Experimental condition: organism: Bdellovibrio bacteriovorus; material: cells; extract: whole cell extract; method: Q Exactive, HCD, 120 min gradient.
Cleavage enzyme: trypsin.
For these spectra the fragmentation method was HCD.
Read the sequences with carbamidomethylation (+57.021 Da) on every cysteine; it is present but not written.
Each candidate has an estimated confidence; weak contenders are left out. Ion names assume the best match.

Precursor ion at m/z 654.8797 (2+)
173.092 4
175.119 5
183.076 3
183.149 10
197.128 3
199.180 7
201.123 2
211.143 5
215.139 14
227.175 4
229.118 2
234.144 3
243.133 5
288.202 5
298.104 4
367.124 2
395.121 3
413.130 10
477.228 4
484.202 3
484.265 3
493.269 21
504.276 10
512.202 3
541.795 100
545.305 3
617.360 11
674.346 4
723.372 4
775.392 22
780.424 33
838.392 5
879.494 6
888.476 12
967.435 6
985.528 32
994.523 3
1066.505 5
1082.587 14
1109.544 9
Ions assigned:
175.119	y1+
183.149	internal LP-CO
197.128	internal IT-H2O
199.180	a2+
211.143	internal LP
215.139	internal IT
227.175	b2+
288.202	y2+
484.265	y8-H2O++
493.269	y8++
541.795	y9++
545.305	y4+
674.346	y5+
775.392	y6+
888.476	y7+
985.528	y8+
1082.587	y9+
Candidate: LLPPITEEQIR
Confidence: 99%
Precursor error: -0.0 ppm
Cleavages seen: 8 of 10
Protein: Corrinoid adenosyltransferase (B9G79_10860, A0A1Z3N985)
Location: 91-101
Taxon: Bdellovibrio bacteriovorus
Order not fixed by the main ion series: E8-Q9
Likely also present: EIVEDFVNESK [z=2] - y2+ 234.144, b2+ 243.133, y4+ 477.228, y7+ 838.392, y8+ 967.435, y9+ 1066.505